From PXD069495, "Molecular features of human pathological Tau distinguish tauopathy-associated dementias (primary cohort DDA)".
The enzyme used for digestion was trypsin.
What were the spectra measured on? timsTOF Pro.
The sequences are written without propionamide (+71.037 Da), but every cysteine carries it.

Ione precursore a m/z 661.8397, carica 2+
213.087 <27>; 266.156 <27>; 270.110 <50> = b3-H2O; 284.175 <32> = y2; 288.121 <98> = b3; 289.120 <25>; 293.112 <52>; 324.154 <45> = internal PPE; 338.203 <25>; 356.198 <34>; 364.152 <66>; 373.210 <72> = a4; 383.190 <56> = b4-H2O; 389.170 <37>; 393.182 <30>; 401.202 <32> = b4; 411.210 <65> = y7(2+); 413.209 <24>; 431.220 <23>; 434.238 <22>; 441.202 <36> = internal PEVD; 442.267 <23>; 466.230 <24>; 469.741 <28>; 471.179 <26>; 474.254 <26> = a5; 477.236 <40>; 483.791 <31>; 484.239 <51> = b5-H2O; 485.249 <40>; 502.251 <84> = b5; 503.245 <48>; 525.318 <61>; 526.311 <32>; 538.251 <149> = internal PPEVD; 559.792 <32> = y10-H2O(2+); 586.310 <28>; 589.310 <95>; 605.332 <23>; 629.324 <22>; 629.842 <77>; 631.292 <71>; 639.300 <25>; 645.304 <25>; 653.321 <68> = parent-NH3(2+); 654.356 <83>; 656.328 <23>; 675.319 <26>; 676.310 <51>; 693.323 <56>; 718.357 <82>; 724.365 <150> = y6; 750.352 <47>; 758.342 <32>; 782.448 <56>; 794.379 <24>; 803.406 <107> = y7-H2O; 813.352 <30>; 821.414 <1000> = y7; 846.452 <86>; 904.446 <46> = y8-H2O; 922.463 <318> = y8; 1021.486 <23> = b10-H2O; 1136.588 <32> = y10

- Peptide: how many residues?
  12 residues long.

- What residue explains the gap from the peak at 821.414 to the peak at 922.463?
  The match is threonine (T): gap 101.049, residue mass 101.048.

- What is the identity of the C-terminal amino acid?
  K, lysine.

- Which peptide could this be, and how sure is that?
  * ADTLTPPEVDHK, very strong

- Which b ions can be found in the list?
  b3, b4 and b5.

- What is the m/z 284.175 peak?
  m/z 284.175 is y2: the last 2 residues (HK), charge 1+.

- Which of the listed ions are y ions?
  y2, y6, y7, y8 and y10.